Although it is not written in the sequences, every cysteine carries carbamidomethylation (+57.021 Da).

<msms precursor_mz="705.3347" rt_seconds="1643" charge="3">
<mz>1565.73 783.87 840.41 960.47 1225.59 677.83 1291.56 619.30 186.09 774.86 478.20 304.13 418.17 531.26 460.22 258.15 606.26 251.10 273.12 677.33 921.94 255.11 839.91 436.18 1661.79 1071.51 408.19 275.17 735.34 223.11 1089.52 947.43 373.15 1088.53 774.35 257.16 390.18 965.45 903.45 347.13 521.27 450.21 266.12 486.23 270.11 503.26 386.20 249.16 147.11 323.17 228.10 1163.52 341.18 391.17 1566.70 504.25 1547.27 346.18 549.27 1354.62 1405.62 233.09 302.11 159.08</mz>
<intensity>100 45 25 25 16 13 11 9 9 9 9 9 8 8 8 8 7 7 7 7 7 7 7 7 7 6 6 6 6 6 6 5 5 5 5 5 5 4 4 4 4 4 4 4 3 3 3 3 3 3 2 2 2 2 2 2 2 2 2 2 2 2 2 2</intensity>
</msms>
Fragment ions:
* 147.11 = y1
* 275.17 = y2
* 619.30 = y6
* 903.45 = y10
* 960.47 = y11
* 1088.53 = y12
* 1225.59 = y13
* 677.33 = y15(2+)
* 1565.73 = y17
* 839.91 = y18(2+)
* 186.09 = b3
* 273.12 = b4
* 436.18 = b5
* 549.27 = b6
* 257.16 = y2-H2O
* 258.15 = y2-NH3
* 386.20 = y3-H2O
* 1071.51 = y12-NH3
* 1661.79 = y18-NH3
* 255.11 = b4-H2O
* 418.17 = b5-H2O
* 531.26 = b6-H2O
* 408.19 = a5
* 521.27 = a6
* 159.08 = internal-AS
* 223.11 = internal-SY-CO
* 233.09 = internal-SY-H2O
* 251.10 = internal-SY
* 266.12 = internal-HQ
* 270.11 = internal-PDG
* 478.20 = internal-PDGAH
* 606.26 = internal-PDGAHQ
Candidate peptides:
1. GGASYLPDGAHQGGGGLSGAEQK | 99%
PTMs: none
Formula: C88H136N28O33
Intensity explained: 60%
Bond coverage: 12 of 22
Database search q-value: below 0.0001
Taxon: Sordaria macrospora

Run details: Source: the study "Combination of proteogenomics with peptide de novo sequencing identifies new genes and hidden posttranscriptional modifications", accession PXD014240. The sample was sourced from Sordaria macrospora. Sample conditions: strain: R19027 (wild type); genotype: wild type; genome: PRJNA391581; material: mycelium; time: 7 days; medium: BMM liquid medium; method: trypsin digestion, pH 8. The protease used was trypsin.